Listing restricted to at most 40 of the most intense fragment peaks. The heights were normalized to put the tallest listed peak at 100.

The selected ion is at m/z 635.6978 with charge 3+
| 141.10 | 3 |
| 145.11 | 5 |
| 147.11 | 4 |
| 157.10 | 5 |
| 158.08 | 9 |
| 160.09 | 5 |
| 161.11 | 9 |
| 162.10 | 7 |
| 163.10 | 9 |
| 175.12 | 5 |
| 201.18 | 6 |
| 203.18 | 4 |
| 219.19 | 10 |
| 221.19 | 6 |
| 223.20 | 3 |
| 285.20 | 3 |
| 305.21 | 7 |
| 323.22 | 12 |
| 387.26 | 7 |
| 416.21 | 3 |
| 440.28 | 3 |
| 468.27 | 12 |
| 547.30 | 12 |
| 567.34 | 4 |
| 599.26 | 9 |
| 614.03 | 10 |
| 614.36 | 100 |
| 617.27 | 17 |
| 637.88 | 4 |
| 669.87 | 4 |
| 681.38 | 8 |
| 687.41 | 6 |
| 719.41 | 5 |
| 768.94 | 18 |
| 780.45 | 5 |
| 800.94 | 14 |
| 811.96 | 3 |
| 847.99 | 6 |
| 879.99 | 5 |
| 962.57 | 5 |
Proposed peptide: (itraq8)-YVNVVTGM(ox)GGK(itraq8)R, probability 90%
Modifications: an iTRAQ 8-plex tag on the N-terminus, oxidation on M8 and an iTRAQ 8-plex tag on K11 | Chemical formula: C69[13C]14H141N23[15N]2O23S | Backbone bonds with an ion: 5 of 11 | Protein match: 40S ribosomal protein S30 (PTTT1_LOCUS46847, A0A8J9SGA7) | Residues: 45-56 | Protein's organism: Phaeodactylum tricornutum | Precursor neutral mass: 1904.072 Da | Order taken from the database: V5-K11
Assignments:
| 141.10 | 3 | [?]
| 145.11 | 5 | [?]
| 147.11 | 4 | [?]
| 157.10 | 5 | [?]
| 158.08 | 9 | [?]
| 160.09 | 5 | [?]
| 161.11 | 9 | [?]
| 162.10 | 7 | [?]
| 163.10 | 9 | [?]
| 175.12 | 5 | [y1]
| 201.18 | 6 | [?]
| 203.18 | 4 | [?]
| 219.19 | 10 | [?]
| 221.19 | 6 | [?]
| 223.20 | 3 | [?]
| 285.20 | 3 | [?]
| 305.21 | 7 | [whole tag]
| 323.22 | 12 | [?]
| 387.26 | 7 | [?]
| 416.21 | 3 | [?]
| 440.28 | 3 | [a1]
| 468.27 | 12 | [b1]
| 547.30 | 12 | [?]
| 567.34 | 4 | [b2]
| 599.26 | 9 | [?]
| 614.03 | 10 | [?]
| 614.36 | 100 | [p-CH4SO³⁺]
| 617.27 | 17 | [?]
| 637.88 | 4 | [y10-CH4SO²⁺]
| 669.87 | 4 | [y10²⁺]
| 681.38 | 8 | [b3]
| 687.41 | 6 | [y11-CH4SO²⁺]
| 719.41 | 5 | [y11²⁺]
| 768.94 | 18 | [?]
| 780.45 | 5 | [b4]
| 800.94 | 14 | [?]
| 811.96 | 3 | [?]
| 847.99 | 6 | [?]
| 879.99 | 5 | [?]
| 962.57 | 5 | [b6-H2O]

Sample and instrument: Sample from Phaeodactylum tricornutum. Sample conditions: material: cells. Enzyme: trypsin. Which instrument? LTQ Orbitrap Velos.